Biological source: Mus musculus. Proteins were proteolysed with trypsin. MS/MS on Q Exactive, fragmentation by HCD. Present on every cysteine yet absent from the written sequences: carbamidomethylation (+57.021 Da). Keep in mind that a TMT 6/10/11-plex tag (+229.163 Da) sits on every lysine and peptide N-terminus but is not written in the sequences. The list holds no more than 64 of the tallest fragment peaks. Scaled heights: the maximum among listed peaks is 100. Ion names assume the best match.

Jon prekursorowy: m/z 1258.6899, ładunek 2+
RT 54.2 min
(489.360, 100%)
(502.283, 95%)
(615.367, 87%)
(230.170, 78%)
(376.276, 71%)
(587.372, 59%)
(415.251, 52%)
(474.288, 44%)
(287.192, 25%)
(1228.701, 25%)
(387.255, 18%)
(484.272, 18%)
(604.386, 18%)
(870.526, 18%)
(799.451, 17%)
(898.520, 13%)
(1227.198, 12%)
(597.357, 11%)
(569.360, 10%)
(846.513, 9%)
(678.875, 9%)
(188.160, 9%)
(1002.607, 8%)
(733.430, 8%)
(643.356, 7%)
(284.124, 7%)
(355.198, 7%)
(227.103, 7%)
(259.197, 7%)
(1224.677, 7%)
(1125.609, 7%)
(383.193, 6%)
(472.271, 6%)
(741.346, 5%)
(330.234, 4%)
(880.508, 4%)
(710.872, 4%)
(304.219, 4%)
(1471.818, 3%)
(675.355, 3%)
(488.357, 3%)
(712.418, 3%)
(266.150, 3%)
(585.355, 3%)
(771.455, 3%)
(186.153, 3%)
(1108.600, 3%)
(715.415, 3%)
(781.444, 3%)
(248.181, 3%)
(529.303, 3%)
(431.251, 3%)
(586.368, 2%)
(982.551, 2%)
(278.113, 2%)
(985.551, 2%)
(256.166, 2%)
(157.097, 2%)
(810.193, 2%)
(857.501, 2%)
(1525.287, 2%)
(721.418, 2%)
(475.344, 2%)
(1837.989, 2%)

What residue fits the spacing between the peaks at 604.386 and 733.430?
The spacing comes out at 129.044. That corresponds to glutamate (E), residue mass 129.043.

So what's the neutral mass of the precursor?
It comes to 2515.365 Da, via (m/z − 1.00728) × 2.

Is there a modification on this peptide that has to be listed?
Yes, this peptide carries oxidation on M8.

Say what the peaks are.
376.276 is y1, 489.360 is y2, 604.386 is y3, 733.430 is y4, 846.513 is y5, 1002.607 is y7, 1228.701 is y9, 1471.818 is y12, 287.192 is b1, 415.251 is b2, 502.283 is b3, 615.367 is b4, 712.418 is b5, 799.451 is b6, 898.520 is b7, 715.415 is y4-H2O, 484.272 is b3-H2O, 597.357 is b4-H2O, 781.444 is b6-H2O, 880.508 is b7-H2O, 1125.609 is b10-CH4SO, 1224.677 is b11-CH4SO, 259.197 is a1, 387.255 is a2, 474.288 is a3, 587.372 is a4, 771.455 is a6, 870.526 is a7, 157.097 is int GV, 227.103 is int PE, 284.124 is int PEG, 383.193 is int VPEG, 230.170 is tag ion

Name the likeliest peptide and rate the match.
GQSLPSVM(+15.99)GSVPEGVLEDIK
Probability: 99%
Runners-up: nothing close

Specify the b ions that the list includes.
b1, b2, b3, b4, b5, b6 and b7.

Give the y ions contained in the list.
y1, y2, y3, y4, y5, y7, y9 and y12.

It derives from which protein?
Actin-related protein 10 (Actr10, Q9QZB7), residues 192 to 211.

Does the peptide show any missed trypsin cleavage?
None.